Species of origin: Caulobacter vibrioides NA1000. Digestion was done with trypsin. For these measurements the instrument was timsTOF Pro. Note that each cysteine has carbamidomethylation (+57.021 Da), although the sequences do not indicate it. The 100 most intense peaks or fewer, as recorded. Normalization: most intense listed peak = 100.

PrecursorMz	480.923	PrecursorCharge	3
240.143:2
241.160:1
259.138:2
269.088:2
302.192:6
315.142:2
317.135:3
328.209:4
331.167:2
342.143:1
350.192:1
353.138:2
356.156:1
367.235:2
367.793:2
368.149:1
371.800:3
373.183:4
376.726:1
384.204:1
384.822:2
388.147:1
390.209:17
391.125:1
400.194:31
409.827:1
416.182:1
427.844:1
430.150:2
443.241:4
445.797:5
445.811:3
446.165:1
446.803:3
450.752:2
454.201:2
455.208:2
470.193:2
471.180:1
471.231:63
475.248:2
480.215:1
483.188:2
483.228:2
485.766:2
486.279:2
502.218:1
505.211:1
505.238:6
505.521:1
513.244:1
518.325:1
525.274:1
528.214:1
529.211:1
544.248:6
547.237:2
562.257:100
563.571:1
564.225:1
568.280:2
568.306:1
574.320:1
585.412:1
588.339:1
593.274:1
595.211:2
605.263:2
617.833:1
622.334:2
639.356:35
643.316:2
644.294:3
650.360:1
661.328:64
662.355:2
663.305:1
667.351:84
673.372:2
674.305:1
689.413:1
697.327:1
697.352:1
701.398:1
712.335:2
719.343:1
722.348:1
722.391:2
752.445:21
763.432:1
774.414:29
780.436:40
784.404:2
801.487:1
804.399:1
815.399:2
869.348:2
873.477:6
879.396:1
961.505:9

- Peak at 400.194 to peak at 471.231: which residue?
  With a residue mass of 71.037, alanine (A) matches the gap of 71.037.

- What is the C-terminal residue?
  That is arginine (R).

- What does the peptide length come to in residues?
  14 residues long.

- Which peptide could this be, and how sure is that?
  RAGDAPVLVGDNTR
Reliability: 99%
Alternatives: none

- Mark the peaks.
  y2-NH3 at 259.138, y6^2 at 331.167, y3-NH3 at 373.183, internal GDNT at 388.147, y3 at 390.209, b4 at 400.194, b5-NH3 at 454.201, b5 at 471.231, prec-NH3^3 at 475.248, y9^2 at 485.766, y4 at 505.238, y5-H2O at 544.248, y5 at 562.257, b6 at 568.280, a7 at 639.356, y6-H2O at 643.316, y6-NH3 at 644.294, y6 at 661.328, b7 at 667.351, a8 at 752.445, y7 at 774.414, b8 at 780.436, y8 at 873.477

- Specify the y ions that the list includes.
  y3, y4, y5, y6, y7, y8 and y9.

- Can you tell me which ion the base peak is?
  The m/z 562.257 peak is y5, meaning the last 5 residues (GDNTR), charge 1+.

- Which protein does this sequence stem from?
  UDP-glucose 4-epimerase (CCNA_02466, A0A0H3CAI7), residues 282 to 295.

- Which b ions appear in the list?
  b4, b5, b6, b7 and b8.